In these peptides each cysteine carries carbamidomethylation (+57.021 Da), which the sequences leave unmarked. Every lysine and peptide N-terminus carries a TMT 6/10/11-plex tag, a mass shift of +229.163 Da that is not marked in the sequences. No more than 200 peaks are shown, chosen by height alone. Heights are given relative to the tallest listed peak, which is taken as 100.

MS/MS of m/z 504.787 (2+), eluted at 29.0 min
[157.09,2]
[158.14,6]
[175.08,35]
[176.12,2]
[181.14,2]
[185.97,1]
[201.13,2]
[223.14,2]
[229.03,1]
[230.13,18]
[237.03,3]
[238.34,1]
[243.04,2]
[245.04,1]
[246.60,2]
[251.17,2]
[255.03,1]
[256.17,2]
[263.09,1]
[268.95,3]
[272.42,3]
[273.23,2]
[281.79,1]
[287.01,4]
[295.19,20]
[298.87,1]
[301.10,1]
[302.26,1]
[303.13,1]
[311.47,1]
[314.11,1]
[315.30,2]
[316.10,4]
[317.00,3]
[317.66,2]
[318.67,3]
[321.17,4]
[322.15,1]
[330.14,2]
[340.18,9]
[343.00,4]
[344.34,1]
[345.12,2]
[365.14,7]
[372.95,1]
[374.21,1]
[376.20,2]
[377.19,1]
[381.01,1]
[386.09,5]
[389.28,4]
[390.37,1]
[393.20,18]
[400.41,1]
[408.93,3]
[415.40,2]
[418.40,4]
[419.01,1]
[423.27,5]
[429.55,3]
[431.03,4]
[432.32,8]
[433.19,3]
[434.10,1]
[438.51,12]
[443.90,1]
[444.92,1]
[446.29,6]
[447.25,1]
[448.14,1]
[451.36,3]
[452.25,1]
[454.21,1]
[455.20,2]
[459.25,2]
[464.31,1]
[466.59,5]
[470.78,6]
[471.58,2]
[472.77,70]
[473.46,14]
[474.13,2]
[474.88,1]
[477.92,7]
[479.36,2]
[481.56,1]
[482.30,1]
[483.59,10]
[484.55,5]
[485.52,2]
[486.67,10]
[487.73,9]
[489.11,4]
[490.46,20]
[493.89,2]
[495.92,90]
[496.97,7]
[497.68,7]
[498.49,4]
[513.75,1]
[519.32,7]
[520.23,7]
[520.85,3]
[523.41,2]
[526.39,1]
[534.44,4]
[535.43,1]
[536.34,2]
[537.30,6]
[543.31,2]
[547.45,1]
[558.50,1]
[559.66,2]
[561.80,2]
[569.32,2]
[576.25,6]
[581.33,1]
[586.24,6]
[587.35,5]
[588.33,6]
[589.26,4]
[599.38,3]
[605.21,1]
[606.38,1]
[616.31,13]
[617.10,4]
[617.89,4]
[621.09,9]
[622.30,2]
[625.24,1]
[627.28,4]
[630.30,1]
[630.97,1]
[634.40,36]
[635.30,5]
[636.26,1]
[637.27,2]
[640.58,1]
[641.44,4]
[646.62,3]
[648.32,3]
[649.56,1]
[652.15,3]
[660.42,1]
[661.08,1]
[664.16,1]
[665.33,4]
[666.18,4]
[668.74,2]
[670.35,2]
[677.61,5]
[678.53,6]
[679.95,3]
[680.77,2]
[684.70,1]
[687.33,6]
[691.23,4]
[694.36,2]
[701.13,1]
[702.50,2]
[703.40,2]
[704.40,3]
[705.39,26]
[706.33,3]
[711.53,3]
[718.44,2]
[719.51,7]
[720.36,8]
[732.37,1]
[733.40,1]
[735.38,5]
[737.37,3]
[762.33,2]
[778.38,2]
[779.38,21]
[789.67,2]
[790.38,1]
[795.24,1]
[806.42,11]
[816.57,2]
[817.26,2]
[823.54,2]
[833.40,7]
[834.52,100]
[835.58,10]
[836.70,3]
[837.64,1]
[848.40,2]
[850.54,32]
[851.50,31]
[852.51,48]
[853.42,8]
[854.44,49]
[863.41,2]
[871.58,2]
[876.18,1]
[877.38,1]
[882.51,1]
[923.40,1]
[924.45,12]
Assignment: IESGAFR 0.75
Neutral mass: 1007.559 Da
Peak identities:
mz,ion
175.08,y1 +R
393.20,y3 +AF
537.30,y5 +SG
616.31,b4
687.33,b5 +A
834.52,b6 +F
520.23,y5-NH3
648.32,y6-H2O
806.42,a6
495.92,p-H2O²⁺
835.58,b6+i

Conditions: Source species: Homo sapiens. Sample details: fraction: 17. Digestion of the proteins employed trypsin. Instrument and fragmentation method: Orbitrap Fusion Lumos, CID. Low-resolution MS/MS; allow 0.5 m/z on fragment masses.